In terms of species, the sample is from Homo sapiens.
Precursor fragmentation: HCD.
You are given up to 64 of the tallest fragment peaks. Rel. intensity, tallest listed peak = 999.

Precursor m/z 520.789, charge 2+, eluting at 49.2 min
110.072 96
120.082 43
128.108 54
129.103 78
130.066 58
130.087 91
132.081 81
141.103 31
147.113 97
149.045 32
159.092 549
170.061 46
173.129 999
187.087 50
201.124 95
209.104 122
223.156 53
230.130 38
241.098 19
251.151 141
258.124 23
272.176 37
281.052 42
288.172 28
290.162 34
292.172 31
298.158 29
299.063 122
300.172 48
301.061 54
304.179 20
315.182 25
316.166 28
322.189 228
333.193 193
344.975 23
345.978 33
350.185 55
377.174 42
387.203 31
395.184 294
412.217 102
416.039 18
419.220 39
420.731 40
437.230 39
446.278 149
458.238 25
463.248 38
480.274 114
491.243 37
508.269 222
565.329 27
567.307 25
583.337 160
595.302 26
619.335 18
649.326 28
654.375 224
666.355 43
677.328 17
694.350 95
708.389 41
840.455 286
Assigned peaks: {"147.113": "y_1 +K", "333.193": "y_2 +W", "446.278": "y_3 +L", "583.337": "y_4 +H", "292.172": "y_4^2", "654.375": "y_5 +A", "840.455": "y_6 +W", "420.731": "y_6^2", "201.124": "b_2 +SL", "387.203": "b_3 +W", "458.238": "b_4 +A", "595.302": "b_5 +H", "298.158": "b_5^2", "708.389": "b_6 +L", "129.103": "y_1-18", "130.087": "y_1-17", "315.182": "y_2-18", "316.166": "y_2-17", "565.329": "y_4-18", "412.217": "y_6-17^2", "173.129": "a_2", "567.307": "a_5", "209.104": "int AH", "223.156": "int HL-28", "230.130": "int WA-28", "251.151": "int HL", "258.124": "int WA", "272.176": "int LW-28", "300.172": "int LW", "322.189": "int AHL", "395.184": "int WAH", "437.230": "int HLW", "508.269": "int LWAH", "110.072": "imm. H", "159.092": "imm. W"}
Proposed peptides: {"SLWAHLWK": "firm, 99%"}
Mods: none
Theoretical neutral mass: 1039.5603 Da
Share of listed intensity explained: 78%
Source protein: Phosphatidylinositol-3-phosphate phosphatase MTMR7 (MTMR7, Q9Y216)